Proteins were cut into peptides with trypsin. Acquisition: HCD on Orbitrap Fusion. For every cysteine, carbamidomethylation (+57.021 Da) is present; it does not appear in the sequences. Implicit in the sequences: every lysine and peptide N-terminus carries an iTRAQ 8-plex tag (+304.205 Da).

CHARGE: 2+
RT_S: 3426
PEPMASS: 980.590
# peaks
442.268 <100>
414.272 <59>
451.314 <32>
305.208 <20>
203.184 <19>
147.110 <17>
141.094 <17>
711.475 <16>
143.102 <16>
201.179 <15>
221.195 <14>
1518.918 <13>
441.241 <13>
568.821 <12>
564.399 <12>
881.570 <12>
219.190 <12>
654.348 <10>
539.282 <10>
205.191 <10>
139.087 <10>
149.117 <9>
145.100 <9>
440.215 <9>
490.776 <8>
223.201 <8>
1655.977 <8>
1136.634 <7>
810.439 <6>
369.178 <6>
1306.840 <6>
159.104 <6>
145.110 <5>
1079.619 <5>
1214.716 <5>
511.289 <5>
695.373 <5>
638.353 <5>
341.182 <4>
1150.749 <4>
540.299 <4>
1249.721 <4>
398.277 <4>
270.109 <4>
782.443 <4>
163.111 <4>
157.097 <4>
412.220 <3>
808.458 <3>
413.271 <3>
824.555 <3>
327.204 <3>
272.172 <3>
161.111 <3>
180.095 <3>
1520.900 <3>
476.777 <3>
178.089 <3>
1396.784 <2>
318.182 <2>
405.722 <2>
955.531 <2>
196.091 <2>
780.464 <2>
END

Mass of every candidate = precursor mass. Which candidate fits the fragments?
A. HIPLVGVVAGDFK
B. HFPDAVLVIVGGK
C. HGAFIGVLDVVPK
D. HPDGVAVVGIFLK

Choose D, HPDGVAVVGIFLK. Match counts for b and y ions: 3 for A, 3 for B, 3 for C and 18 for D.

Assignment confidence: 99%
Peak assignments: int(GV) = 157.10; int(PDG) = 270.11; int(GIF) = 318.18; int(GVAV) = 327.20; int(PDGV) = 369.18; a1 = 414.27; int(PDGVA) = 440.22; b6^2+ = 441.24; b1 = 442.27; y1 = 451.31; b7^2+ = 490.78; int(PDGVAV) = 539.28; y2 = 564.40; b9^2+ = 568.82; b3 = 654.35; y3 = 711.48; a5 = 782.44; b5 = 810.44; y4 = 824.56; y5 = 881.57; b8 = 1079.62; b9 = 1136.63; y8 = 1150.75; b10 = 1249.72; y10 = 1306.84; b11 = 1396.78; y12 = 1518.92